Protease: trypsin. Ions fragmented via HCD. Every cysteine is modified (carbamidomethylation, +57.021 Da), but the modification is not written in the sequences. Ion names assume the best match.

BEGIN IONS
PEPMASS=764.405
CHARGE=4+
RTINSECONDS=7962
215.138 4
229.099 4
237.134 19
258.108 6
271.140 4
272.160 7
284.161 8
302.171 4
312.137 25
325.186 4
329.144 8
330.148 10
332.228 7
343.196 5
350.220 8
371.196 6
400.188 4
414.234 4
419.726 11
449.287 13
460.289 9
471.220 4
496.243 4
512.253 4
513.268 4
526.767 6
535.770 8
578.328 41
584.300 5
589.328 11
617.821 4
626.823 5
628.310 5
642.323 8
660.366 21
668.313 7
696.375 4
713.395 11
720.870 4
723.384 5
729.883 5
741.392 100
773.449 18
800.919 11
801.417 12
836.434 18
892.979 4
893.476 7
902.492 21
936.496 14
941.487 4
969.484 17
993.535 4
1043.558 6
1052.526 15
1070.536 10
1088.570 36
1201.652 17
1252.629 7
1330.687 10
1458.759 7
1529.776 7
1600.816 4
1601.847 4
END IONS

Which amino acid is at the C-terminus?
Lysine (K)

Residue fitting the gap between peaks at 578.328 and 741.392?
Subtraction gives 163.064, which matches the residue mass of tyrosine (Y) (163.063).

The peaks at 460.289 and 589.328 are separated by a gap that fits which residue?
A difference of 129.039 is observed; it matches glutamate (E), residue mass 129.043.

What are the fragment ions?
int(TL) 215.138 | int(PM) 229.099 | b2 237.134 | int(QE) 258.108 | int(AAQ) 271.140 | int(SLA) 272.160 | int(TLS-18) 284.161 | int(TLS) 302.171 | int(PMT-18) 312.137 | int(AQE) 329.144 | int(PMT) 330.148 | y3 332.228 | int(SLAA) 343.196 | b3 350.220 | b6^2+ 371.196 | b7^2+ 419.726 | b4 449.287 | y4 460.289 | b9-18^2+ 526.767 | b9^2+ 535.770 | b5 578.328 | y5 589.328 | b11-18^2+ 626.823 | y6 660.366 | a6 713.395 | y12-18^2+ 720.870 | b6-18 723.384 | y12^2+ 729.883 | b6 741.392 | y7 773.449 | y14^2+ 800.919 | y14^2+ isotope 801.417 | y15^2+ 836.434 | y16^2+ 892.979 | y16^2+ isotope 893.476 | y8 902.492 | y17^2+ 936.496 | a8 941.487 | b8 969.484 | y19^2+ 1043.558 | b9-18 1052.526 | b9 1070.536 | y9 1088.570 | y10 1201.652 | b11-18 1252.629 | y11 1330.687 | y12 1458.759 | y14 1600.816

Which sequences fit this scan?
HVLVEYPMTLSLAAAQELWELAEQKGK (99%)

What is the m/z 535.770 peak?
At m/z 535.770 the ion is b9^2+, which denotes the first 9 residues (HVLVEYPMT), charge 2+.